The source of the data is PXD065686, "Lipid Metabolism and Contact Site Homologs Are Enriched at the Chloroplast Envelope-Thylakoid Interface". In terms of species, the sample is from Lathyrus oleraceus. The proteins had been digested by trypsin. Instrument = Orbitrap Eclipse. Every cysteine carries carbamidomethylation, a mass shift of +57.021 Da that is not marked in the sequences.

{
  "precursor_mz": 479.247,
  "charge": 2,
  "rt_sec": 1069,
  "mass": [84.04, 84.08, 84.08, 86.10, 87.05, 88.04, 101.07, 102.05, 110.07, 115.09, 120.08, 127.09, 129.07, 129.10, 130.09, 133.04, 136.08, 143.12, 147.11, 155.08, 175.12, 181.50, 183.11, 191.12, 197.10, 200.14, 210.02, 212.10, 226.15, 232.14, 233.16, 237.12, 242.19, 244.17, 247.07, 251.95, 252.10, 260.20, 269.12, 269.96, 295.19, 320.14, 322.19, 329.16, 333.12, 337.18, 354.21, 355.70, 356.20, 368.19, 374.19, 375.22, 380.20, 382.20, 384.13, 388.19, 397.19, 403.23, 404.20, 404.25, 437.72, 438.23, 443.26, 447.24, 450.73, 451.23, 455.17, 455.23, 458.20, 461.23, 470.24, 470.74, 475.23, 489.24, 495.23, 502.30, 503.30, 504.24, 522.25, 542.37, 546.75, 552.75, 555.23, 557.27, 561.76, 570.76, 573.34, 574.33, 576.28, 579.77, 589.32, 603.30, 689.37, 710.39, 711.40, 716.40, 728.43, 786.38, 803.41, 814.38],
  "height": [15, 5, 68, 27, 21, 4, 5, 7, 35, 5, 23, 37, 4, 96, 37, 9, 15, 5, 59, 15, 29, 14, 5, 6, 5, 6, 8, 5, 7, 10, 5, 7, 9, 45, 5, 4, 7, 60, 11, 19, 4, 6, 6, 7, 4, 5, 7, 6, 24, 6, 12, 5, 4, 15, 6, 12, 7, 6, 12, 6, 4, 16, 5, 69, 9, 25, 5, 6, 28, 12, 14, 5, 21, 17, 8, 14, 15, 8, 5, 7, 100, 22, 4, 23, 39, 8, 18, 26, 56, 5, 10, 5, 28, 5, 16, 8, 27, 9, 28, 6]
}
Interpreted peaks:
mz,ion
84.08,imm. K-NH3
86.10,imm. L/I
87.05,imm. N
127.09,a2
129.10,y1-H2O
130.09,y1-NH3
133.04,imm. C(cam)
147.11,y1
155.08,b2
226.15,y2-H2O
244.17,y2
252.10,b3-NH3
269.12,b3
333.12,int TAC
404.20,y3
450.73,y8++
470.24,prec-H2O++
470.74,prec-NH3++
475.23,y4
576.28,y5
689.37,y6
786.38,y7-NH3
803.41,y7
Candidate sequences:
- GPNLTACPK (confident)
PTMs: only the fixed ones
Chemical formula: C40H68N12O13S
Share of listed intensity explained: 38%
Bonds covered: 8 of 8
From protein: CBM20 domain-containing protein (KIW84_021965, A0A9D5B621)
Taxon: Pisum sativum
Observed mass: 956.479 Da